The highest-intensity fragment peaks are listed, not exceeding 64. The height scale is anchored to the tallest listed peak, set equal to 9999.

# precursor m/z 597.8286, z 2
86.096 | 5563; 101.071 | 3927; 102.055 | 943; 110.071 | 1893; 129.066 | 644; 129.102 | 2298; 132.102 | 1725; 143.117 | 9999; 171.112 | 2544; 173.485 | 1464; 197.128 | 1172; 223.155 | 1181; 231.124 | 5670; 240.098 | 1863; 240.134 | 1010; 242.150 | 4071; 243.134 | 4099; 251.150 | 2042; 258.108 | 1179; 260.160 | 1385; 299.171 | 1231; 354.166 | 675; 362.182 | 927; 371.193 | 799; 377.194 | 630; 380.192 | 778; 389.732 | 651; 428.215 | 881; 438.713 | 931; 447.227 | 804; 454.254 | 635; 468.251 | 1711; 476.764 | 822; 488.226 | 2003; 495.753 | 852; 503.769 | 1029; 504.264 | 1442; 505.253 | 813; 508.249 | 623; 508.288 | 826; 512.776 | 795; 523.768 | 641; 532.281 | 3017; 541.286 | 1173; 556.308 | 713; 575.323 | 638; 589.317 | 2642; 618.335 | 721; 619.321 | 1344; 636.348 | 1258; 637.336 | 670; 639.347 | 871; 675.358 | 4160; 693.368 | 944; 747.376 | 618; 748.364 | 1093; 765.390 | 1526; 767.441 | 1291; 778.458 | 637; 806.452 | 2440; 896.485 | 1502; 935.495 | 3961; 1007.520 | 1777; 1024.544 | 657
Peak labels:
132.10 y1+
260.16 y2+
639.35 y5+
767.44 y6+
896.49 y7+
1024.54 y8+
512.78 y8++
171.11 b2+
299.17 b3+
428.22 b4+
556.31 b5+
693.37 b6+
806.45 b7+
935.50 b8+
468.25 b8++
532.28 b9++
242.15 y2-H2O+
243.13 y2-NH3+
371.19 y3-H2O+
1007.52 y8-NH3+
503.77 y8-H2O++
504.26 y8-NH3++
675.36 b6-H2O+
523.77 b9-NH3++
143.12 a2+
778.46 a7+
589.32 precursor-NH3++
223.16 internal HL-CO
240.10 internal QE-H2O
251.15 internal HL
258.11 internal QE
362.18 internal HLE-H2O
380.19 internal HLE
508.25 internal HLEQ
508.29 internal EKHL
86.10 imm(L/I)
101.07 imm(Q)
102.06 imm(E)
110.07 imm(H)
Best candidate: GLQEKHLEQL
ID confidence: 0.99
Could also be: none close
PTMs: none; Monoisotopic mass: 1193.6404 Da; Precursor error: +1.8 ppm; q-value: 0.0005; Protein: Protein NLRC5 (NLRC5, Q86WI3); Protein positions: 985-994; Neutral mass: 1193.643 Da; Order taken from the database: G1-L2

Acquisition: Sampled organism(s): Homo sapiens. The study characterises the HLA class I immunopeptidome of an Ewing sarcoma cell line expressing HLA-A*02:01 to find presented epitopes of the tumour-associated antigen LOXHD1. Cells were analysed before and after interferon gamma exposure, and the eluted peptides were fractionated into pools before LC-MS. The samples were not digested with a protease. Fragmentation by HCD; spectra measured on Orbitrap Fusion.